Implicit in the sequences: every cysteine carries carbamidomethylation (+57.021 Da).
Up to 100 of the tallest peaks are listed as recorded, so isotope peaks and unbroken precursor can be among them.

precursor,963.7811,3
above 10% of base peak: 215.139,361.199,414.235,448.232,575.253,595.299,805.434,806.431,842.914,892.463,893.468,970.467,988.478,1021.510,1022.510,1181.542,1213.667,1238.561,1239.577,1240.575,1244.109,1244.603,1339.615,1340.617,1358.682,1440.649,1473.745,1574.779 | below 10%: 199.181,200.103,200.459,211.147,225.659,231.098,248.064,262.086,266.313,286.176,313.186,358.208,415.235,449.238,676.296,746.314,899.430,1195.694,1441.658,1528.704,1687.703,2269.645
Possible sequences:
#1 TIAQIGDSMALTCSTTGCESPLFSWR 99%
Modified residues: only the fixed ones; Calculated monoisotopic mass: 2888.3143 Da; Precursor error: +2.5 ppm; Matched intensity: 74%; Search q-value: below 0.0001; Precursor neutral mass: 2888.321 Da
Assigned peaks:
| m/z | ion |
|---|---|
| 200.103 | int. AQ |
| 215.139 | b2 |
| 262.086 | int. TC |
| 286.176 | b3 |
| 313.186 | int. IAQ |
| 361.199 | y2 |
| 414.235 | b4 |
| 415.235 | b4 M+1 |
| 448.232 | y3 |
| 449.238 | y3 M+1 |
| 595.299 | y4 |
| 805.434 | y6 |
| 806.431 | y6 M+1 |
| 892.463 | y7 |
| 893.468 | y7 M+1 |
| 899.430 | b9-H2O |
| 970.467 | b10-H2O |
| 988.478 | b10 |
| 1021.510 | y8 |
| 1022.510 | y8 M+1 |
| 1181.542 | y9 |
| 1238.561 | y10 |
| 1339.615 | y11 |
| 1340.617 | y11 M+1 |
| 1440.649 | y12 |
| 1441.658 | y12 M+1 |

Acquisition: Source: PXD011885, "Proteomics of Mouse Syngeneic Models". The material is from Mus musculus. Recorded for this sample: strain: MC38; tumor type: colorectal cancer; extract: membrane-enriched fraction. Proteolytic enzyme: trypsin. Instrument: Q Exactive (fragmentation by HCD).